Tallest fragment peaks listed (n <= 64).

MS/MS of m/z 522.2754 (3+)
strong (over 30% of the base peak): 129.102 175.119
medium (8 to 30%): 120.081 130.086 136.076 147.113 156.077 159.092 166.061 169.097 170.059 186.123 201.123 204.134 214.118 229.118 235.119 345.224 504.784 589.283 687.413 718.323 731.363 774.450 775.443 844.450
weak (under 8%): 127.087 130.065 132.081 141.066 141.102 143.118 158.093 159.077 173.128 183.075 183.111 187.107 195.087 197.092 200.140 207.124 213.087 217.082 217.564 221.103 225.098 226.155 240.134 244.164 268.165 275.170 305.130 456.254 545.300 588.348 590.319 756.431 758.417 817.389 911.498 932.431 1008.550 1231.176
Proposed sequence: VNVEDPHSVKDVAR (very strong)
Theoretical neutral mass: 1563.8005 Da
Error: +2.5 ppm
Matched intensity: 24%
Backbone bonds with an ion: 8 of 13
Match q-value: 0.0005
Precursor neutral mass: 1563.804 Da
Stretches of unproven order: V1-N2, V3-D5, K10-D11, V12-A13
Ions assigned: {"158.093": "y1-NH3+", "175.119": "y1+", "186.123": "a2+", "197.092": "b2-NH3+", "214.118": "b2+", "345.224": "y3+", "456.254": "y8++", "504.784": "y9++", "588.348": "y5+", "687.413": "y6+", "756.431": "y7-H2O+", "774.450": "y7+", "911.498": "y8+", "1008.550": "y9+"}

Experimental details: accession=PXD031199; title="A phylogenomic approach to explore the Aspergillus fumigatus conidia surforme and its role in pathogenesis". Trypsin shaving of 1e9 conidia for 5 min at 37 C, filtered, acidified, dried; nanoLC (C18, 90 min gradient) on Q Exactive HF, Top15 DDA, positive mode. Digested with trypsin. MS instrument: Q Exactive HF.